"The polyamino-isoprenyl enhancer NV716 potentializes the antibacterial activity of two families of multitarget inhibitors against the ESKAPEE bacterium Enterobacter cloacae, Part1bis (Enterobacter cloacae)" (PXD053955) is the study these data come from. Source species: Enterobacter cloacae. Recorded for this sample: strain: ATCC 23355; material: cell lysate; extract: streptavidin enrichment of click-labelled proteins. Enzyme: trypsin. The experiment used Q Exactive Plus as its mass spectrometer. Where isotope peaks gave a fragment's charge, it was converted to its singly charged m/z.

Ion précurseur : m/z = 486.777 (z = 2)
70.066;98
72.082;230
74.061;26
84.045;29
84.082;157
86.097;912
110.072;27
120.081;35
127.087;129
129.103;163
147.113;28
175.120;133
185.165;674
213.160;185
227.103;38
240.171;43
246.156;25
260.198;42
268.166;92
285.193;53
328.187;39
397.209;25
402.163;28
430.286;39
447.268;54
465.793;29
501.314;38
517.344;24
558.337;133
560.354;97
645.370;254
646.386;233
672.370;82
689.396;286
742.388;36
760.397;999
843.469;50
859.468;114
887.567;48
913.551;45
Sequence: LVDSGAAIAR (99%)
PTMs: none
Chemical formula: C41H73N13O14
Calculated monoisotopic mass: 971.5400 Da
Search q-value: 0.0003
Observed mass: 971.539 Da
Order taken from the database: A6-I8
Labelled peaks: 72.08: immonium V, 86.10: immonium L/I, 175.12: y1+, 185.17: a2+, 213.16: b2+, 246.16: y2+, 328.19: b3+, 397.21: b4-H2O+, 501.31: y5+, 558.34: y6+, 645.37: y7+, 742.39: y8-H2O+, 760.40: y8+, 859.47: y9+